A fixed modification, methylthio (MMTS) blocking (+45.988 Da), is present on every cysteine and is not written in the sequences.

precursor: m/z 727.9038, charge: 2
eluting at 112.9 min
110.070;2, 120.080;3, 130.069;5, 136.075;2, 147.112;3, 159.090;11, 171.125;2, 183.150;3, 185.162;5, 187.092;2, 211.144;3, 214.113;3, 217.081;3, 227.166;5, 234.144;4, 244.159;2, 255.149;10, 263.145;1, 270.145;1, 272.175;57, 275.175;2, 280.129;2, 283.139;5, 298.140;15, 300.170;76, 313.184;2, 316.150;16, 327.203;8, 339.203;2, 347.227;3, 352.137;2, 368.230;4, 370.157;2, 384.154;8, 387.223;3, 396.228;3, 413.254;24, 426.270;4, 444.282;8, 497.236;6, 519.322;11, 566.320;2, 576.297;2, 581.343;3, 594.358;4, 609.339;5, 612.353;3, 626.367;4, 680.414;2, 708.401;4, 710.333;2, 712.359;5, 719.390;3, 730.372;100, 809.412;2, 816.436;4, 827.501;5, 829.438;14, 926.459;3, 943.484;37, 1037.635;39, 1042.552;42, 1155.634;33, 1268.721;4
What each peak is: 147.112 y(1) +K | 234.144 y(2) +S | 347.227 y(3) +I | 576.297 y(5) +ND | 730.372 y(7) +PG | 829.438 y(8) +V | 943.484 y(9) +N | 1042.552 y(10) +V | 1155.634 y(11) +I | 1268.721 y(12) +L | 300.170 b(2) +WL | 413.254 b(3) +I | 626.367 b(5) +VN | 712.359 y(7)-H2O | 926.459 y(9)-NH3 | 609.339 b(5)-NH3 | 708.401 b(6)-NH3 | 272.175 a(2) | 719.390 p-NH3^2 | 298.140 DIS-H2O internal | 313.184 VNV internal | 316.150 DIS internal | 327.203 IVN internal | 384.154 PGND internal | 426.270 IVNV internal | 497.236 PGNDI internal | 159.090 W immonium
Suggested sequence: WLIVNVPGNDISK, probability 99%
Modifications: none; Chemical formula: C67H107N17O19; Error: +0.1 ppm; Cleavages seen: 10 of 12; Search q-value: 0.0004; Precursor neutral mass: 1453.793 Da; Specificity: one end was not made by the enzyme

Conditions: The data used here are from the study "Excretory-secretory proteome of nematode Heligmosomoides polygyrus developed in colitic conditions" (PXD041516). The sample is from Heligmosomoides polygyrus bakeri. Conditions of this sample: material: excretory-secretory products; time: L4 stage (6 days post infection). Proteins were subjected to digestion with trypsin. The measurements were made on LTQ Orbitrap Elite.